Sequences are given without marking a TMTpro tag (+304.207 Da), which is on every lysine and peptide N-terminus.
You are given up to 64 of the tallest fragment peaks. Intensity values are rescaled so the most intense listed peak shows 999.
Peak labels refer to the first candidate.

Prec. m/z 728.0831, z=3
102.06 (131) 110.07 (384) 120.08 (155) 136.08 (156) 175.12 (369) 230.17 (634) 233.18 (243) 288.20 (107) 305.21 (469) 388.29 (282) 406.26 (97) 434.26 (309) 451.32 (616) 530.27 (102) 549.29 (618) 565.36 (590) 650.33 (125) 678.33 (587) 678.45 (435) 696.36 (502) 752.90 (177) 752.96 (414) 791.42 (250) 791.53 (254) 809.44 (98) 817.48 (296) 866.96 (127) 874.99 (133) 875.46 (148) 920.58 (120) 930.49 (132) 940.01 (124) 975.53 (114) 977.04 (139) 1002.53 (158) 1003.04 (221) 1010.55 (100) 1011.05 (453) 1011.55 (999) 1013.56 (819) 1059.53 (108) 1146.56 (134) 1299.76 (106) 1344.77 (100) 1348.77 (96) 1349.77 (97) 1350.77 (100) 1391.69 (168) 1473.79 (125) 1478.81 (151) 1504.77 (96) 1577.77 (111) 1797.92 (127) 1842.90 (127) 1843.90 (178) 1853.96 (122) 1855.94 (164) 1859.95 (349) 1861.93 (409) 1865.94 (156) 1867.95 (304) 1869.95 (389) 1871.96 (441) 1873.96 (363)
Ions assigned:
102.06 immonium E
305.21 intact tag
406.26 a1+
434.26 b1+
451.32 y1+
530.27 b6-NH3++
549.29 b2+
565.36 y2+
650.33 a3+
678.33 b3+
678.45 y3+
696.36 b9++
752.90 b10++
752.96 y10++
791.42 b4+
791.53 y4+
809.44 b11++
817.48 y11++
874.99 y12++
920.58 y5+
930.49 b5-NH3+
1059.53 b6-NH3+
1146.56 b7-NH3+
Top hit: EDEIRESVEIINK
Probability correct: 0.99
Modified residues: only the fixed ones
Chemical formula: C82[13C]14H162N20[15N]4O32
Calculated monoisotopic mass: 2181.2138 Da
Mass error: +6.3 ppm
Intensity explained: 40%
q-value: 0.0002
Neutral mass: 2181.227 Da

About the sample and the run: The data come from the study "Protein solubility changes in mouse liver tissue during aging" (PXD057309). Source organism: Mus musculus. Experimental condition: run type: fraction series; material: liver; fraction: 22. Enzymatic digestion was performed using trypsin. The peptide ions were fragmented by HCD; the mass spectrometer was Orbitrap Exploris 480.